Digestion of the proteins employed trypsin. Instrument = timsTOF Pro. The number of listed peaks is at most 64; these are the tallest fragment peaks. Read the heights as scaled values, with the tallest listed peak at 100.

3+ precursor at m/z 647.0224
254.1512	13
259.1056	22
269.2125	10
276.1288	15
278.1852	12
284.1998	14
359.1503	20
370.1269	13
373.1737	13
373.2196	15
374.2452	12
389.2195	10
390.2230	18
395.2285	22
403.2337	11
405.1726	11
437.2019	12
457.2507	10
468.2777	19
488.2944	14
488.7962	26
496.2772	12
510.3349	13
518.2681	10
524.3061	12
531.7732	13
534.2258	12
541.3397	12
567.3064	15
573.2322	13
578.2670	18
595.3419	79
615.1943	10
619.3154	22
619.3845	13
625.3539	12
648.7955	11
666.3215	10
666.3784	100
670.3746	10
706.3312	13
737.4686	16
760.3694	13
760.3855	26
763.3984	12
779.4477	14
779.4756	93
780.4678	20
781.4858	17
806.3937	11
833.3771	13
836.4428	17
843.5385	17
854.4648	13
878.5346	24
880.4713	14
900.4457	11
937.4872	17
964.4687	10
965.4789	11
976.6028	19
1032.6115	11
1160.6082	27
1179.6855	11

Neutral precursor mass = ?
Computed: 1938.045 Da. Method: (m/z − 1.00728) × 3.

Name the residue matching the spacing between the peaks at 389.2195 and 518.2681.
That is a gap of 129.0486, so it matches glutamate (E) (residue mass 129.0426).

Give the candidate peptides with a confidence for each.
IFQEEIFGPVLAVTTFK
Reliability: high, 99%

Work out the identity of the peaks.
m/z 395.2285: y_3
m/z 496.2772: y_4
m/z 595.3419: y_5
m/z 666.3784: y_6
m/z 779.4756: y_7
m/z 878.5346: y_8
m/z 488.2944: y_9(2+)
m/z 1032.6115: y_10
m/z 1179.6855: y_11
m/z 389.2195: b_3
m/z 518.2681: b_4
m/z 760.3855: b_6
m/z 964.4687: b_8
m/z 1160.6082: b_10
m/z 254.1512: GPV internal
m/z 965.4789: b_8 iso1